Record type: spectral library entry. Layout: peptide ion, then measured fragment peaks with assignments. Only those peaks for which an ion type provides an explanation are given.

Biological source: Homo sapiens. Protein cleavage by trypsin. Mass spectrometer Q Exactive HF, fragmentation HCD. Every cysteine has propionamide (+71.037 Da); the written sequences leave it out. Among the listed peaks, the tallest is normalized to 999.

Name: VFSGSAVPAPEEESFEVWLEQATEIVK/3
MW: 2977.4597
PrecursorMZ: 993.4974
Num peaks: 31
219.149 97 a2
227.103 81 PE internal
246.182 198 y2
356.147 182 PEE internal
359.266 194 y3
485.189 236 PEEE internal
488.311 182 y4
521.274 131 a6
524.234 120 PAPEE internal
531.257 255 b6-H2O
549.267 510 b6
589.356 270 y5
620.342 162 a7
630.325 336 b7-H2O
648.336 611 b7
660.394 245 y6
771.427 121 y7-NH3
788.454 319 y7
816.430 146 b9
899.484 105 y8-H2O
917.495 924 y8
1030.580 696 y9
1082.027 128 y18(2+)
1216.660 999 y10
1315.731 303 y11
1444.771 182 y12
1591.850 83 y13
1592.844 92 y13 isotope
1663.749 89 b16
1678.886 112 y14
1762.824 89 b17
ID confidence: 0.99

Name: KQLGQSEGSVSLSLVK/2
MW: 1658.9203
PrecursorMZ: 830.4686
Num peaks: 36
129.103 999 y1-H2O
130.087 318 y1-NH3
147.113 471 y1
201.123 112 SL internal
239.150 275 b2-H2O
240.134 287 b2-NH3
242.150 210 QL internal
246.181 407 y2
257.162 210 b2
359.265 112 y3
370.245 216 b3
446.299 221 y4
542.271 133 b11-H2O(2+)
551.277 123 b11(2+)
555.323 138 b5
598.810 113 b12-H2O(2+)
642.337 306 b13-H2O(2+)
646.414 219 y6
651.343 168 b13(2+)
757.419 199 b15(2+)
766.410 172 y15(2+)
771.392 132 b7
821.470 311 precursor-H2O(2+)
821.957 440 precursor-NH3(2+)
889.538 304 y9
915.452 121 b9
1014.529 264 b10
1018.590 187 y10
1105.614 442 y11
1214.625 147 b12
1283.668 207 b13-H2O
1290.697 615 y13
1301.674 215 b13
1403.779 787 y14
1414.759 284 b14
1513.830 209 b15
ID confidence: 0.99

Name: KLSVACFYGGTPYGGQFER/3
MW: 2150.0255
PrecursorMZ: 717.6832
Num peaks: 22
175.119 191 y1
216.098 41 GGT internal
233.128 203 PY-CO internal
261.124 48 PY internal
451.231 43 y3
477.228 355 y8(2+)
499.323 47 b5
540.264 43 b10-H2O(2+)
636.315 101 y5
673.372 111 b6
693.332 669 y6
856.395 505 y7
936.427 48 y8-NH3
953.444 999 y8
983.516 88 b8
1040.522 48 b9
1097.539 85 b10
1150.529 104 y11-H2O
1168.541 110 y11
1180.583 69 b11-H2O
1198.590 111 b11
1313.602 60 y12-H2O
ID confidence: 0.99

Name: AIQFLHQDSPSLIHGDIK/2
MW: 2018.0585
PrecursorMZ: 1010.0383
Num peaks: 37
147.113 187 y1
157.134 156 a2
260.198 283 y2
310.114 239 HGD internal
313.188 724 b3
423.200 183 IHGD internal
432.248 559 y4
460.256 603 b4
569.305 908 y5
573.340 246 b5
682.397 393 y6
710.400 407 b6
723.870 421 y13(2+)
780.406 181 y14(2+)
838.465 296 b7
853.948 208 y15(2+)
880.441 850 b16(2+)
908.976 144 y16-H2O(2+)
909.466 212 y16-NH3(2+)
917.986 154 y16(2+)
936.977 256 b17(2+)
953.488 436 b8
979.570 392 y9
1001.032 449 precursor-H2O(2+)
1040.511 288 b9
1066.593 635 y10
1181.620 550 y11
1291.668 156 y12-H2O
1292.665 412 y12-NH3
1309.678 532 y12
1319.677 169 b12-H2O
1337.683 345 b12
1446.734 999 y13
1450.780 543 b13
1559.807 335 y14
1587.827 235 b14
1706.891 148 y15
ID confidence: 0.99